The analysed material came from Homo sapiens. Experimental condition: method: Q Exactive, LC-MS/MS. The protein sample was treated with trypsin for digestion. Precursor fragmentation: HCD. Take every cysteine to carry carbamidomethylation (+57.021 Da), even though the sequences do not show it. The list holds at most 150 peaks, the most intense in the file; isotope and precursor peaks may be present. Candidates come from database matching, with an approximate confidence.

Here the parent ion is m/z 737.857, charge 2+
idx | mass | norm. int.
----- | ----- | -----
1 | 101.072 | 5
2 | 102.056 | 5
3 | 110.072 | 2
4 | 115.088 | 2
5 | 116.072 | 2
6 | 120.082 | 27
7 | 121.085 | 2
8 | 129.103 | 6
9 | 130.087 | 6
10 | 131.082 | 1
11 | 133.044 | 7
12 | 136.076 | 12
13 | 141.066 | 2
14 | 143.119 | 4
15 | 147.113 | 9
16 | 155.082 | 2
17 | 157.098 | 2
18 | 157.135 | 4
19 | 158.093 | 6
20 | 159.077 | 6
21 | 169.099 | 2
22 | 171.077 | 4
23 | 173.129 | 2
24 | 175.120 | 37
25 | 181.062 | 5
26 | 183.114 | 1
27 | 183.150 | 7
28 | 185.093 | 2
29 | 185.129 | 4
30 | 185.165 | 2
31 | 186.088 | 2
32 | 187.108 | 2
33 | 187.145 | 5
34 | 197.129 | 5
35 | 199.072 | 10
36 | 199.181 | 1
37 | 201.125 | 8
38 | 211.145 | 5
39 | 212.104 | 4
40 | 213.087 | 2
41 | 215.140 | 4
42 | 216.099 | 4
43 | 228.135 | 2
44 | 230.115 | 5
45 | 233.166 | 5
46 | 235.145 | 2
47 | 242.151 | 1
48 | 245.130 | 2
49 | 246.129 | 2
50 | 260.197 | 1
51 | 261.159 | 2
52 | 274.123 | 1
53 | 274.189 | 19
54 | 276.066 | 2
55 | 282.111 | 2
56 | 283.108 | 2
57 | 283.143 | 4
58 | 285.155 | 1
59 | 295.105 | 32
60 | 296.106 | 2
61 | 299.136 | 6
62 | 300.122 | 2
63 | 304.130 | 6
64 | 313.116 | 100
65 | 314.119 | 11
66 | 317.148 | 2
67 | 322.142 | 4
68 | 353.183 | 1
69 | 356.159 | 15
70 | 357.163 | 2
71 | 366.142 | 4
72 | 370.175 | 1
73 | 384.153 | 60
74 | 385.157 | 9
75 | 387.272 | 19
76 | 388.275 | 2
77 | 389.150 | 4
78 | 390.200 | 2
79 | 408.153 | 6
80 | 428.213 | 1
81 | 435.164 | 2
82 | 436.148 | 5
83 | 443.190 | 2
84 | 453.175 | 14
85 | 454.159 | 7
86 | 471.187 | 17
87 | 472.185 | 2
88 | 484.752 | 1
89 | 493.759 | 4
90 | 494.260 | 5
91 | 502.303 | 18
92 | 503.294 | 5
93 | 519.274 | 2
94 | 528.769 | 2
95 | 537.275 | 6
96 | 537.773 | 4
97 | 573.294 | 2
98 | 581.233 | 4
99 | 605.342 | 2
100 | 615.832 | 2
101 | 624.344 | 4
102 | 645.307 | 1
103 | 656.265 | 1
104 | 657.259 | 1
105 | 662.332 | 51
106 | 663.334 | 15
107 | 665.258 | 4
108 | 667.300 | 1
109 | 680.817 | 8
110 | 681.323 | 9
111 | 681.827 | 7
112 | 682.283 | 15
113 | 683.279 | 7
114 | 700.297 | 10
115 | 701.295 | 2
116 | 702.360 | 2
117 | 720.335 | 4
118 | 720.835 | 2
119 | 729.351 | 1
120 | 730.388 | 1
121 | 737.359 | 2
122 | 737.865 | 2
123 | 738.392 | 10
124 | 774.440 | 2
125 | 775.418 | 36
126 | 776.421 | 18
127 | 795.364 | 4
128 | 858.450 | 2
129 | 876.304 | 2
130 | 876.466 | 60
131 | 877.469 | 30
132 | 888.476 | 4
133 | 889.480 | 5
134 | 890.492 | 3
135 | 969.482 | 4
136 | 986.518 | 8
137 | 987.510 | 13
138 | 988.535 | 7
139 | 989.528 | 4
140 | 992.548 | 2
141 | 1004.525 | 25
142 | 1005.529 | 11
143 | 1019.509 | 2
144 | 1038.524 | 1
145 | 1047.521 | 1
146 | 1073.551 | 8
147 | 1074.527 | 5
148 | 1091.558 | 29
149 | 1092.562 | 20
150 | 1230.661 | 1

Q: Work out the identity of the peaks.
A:
- 175.120: y1 +R
- 274.189: y2 +V
- 387.272: y3 +I
- 502.303: y4 +D
- 662.332: y5 +C
- 775.418: y6 +L
- 876.466: y7 +T
- 1004.525: y8 +Q
- 1091.558: y9 +S
- 199.072: b2 +(pyro)-QS
- 313.116: b3 +N
- 384.153: b4 +A
- 471.187: b5 +S
- 700.297: b7 +QT
- 158.093: y1-NH3
- 645.307: y5-NH3
- 858.450: y7-H2O
- 986.518: y8-H2O
- 493.759: y8-H2O 2+
- 1073.551: y9-H2O
- 1074.527: y9-NH3
- 537.275: y9-H2O 2+
- 573.294: y10-NH3 2+
- 181.062: b2-H2O
- 295.105: b3-H2O
- 366.142: b4-H2O
- 453.175: b5-H2O
- 454.159: b5-NH3
- 581.233: b6-H2O
- 682.283: b7-H2O
- 795.364: b8-H2O
- 171.077: a2
- 356.159: a4
- 443.190: a5
- 131.082: internal-AS-CO
- 141.066: internal-AS-H2O
- 159.077: internal-AS
- 186.088: internal-NA
- 187.145: internal-TL-CO
- 197.129: internal-TL-H2O
- 212.104: internal-QT-H2O
- 215.140: internal-TL
- 216.099: internal-SQ
- 230.115: internal-QT
- 246.129: internal-LC-CO
- 274.123: internal-LC
- 276.066: internal-CD
- 299.136: internal-SQT-H2O
- 317.148: internal-SQT
- 389.150: internal-LCD
- 101.072: imm Q
- 133.044: imm C(cam)
- 296.106: b3-H2O iso1
- 314.119: b3 iso1
- 357.163: a4 iso1
- 385.157: b4 iso1
- 388.275: y3 iso1
- 472.185: b5 iso1
- 537.773: y9-H2O 2+ iso1
- 663.334: y5 iso1
- 701.295: b7 iso1
- 776.421: y6 iso1
- 877.469: y7 iso1
- 1005.529: y8 iso1
- 1092.562: y9 iso1

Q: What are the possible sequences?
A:
1) (pyro)-QSNASQTLCDIVR [99%]

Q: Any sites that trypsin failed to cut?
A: Missed cleavages: none.

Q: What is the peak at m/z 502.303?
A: At m/z 502.303: y4, corresponding to the last 4 residues (DIVR), charge 1+.